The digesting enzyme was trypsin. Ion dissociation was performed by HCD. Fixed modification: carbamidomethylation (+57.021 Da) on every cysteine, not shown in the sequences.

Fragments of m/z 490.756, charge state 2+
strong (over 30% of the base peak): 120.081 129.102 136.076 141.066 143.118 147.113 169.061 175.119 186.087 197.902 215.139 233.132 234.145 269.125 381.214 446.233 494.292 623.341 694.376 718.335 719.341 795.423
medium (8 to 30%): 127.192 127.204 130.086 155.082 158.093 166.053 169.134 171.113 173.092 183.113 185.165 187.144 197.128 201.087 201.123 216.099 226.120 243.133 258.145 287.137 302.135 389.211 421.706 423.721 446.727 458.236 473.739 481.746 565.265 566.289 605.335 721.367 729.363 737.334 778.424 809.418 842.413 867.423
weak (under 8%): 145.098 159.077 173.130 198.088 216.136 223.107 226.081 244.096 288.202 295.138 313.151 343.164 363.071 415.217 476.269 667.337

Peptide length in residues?
The peptide has 9 residues.

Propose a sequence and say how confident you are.
ANTAEIFSK
Match confidence: 99%

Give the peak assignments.
y1 147.113; y2 234.145; y3 381.214; y5 623.341; y6 694.376; y7 795.423; b2 186.087; b3 287.137; y1-H2O 129.102; y1-NH3 130.086; y2-H2O 216.136; y5-H2O 605.335; y7-H2O++ 389.211; y8-H2O++ 446.233; y8-NH3++ 446.727; b2-NH3 169.061; b3-H2O 269.125; b7-H2O 729.363; a2 158.093; TA-CO internal 145.098; TA-H2O internal 155.082; TA internal 173.092; NT-H2O internal 198.088; AE internal 201.087; EI-CO internal 215.139; NT internal 216.099; EI internal 243.133; TAE internal 302.135; TAEI internal 415.217; immonium F 120.081

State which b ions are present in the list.
b2 and b3.

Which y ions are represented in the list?
y1, y2, y3, y5, y6 and y7.

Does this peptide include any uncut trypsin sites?
Count: 0.

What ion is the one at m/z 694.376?
For m/z 694.376, the assignment is y6: the last 6 residues (AEIFSK), charge 1+.